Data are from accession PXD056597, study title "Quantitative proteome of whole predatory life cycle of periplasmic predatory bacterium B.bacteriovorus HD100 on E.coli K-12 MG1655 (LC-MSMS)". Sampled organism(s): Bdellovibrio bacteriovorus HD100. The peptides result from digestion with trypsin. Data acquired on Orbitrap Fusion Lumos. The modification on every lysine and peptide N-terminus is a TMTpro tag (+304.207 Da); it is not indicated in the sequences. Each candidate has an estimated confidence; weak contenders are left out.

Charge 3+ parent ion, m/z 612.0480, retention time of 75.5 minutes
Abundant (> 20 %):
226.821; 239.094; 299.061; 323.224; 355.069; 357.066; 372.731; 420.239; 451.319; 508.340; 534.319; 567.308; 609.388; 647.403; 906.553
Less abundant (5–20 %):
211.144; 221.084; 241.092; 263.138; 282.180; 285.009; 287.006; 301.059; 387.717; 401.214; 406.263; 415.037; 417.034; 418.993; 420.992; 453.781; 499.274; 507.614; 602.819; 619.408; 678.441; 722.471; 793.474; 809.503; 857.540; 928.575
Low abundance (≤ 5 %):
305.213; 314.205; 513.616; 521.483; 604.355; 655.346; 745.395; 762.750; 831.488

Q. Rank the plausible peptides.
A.
1. TAGIPLAPSLTGK [0.99]

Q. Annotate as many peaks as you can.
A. 451.319 = y1, 508.340 = y2, 609.388 = y3, 722.471 = y4, 809.503 = y5, 906.553 = y6, 453.781 = y6^2+, 406.263 = b1, 534.319 = b3, 647.403 = b4, 857.540 = b6, 928.575 = b7, 619.408 = a4, 282.180 = int. PLA, 305.213 = intact tag

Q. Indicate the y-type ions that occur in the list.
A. y1, y2, y3, y4, y5 and y6.

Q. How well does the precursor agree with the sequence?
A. Calc. m/z 612.0480, error 0.0 ppm.

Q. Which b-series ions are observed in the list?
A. b1, b3, b4, b6 and b7.

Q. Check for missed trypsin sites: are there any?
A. Zero missed sites.